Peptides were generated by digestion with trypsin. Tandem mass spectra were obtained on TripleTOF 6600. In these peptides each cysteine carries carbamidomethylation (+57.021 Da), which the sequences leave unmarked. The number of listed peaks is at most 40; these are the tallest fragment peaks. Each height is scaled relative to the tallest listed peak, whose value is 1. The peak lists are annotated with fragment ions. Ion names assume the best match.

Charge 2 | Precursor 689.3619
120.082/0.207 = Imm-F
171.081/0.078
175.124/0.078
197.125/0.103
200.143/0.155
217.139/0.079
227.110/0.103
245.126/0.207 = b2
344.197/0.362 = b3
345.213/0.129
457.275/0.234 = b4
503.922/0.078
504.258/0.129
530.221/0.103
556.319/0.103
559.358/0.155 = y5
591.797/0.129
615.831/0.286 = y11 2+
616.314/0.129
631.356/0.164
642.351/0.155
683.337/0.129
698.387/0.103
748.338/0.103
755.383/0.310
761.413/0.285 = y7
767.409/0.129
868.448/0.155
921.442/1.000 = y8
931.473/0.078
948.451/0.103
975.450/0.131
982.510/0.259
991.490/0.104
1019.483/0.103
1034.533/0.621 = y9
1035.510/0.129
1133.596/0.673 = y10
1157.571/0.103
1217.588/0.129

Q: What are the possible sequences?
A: {"FPVICSDASILR": "99%"}

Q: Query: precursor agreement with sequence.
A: theoretical_mz=689.3634; error=-2.2 ppm.

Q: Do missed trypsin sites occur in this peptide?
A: No, none.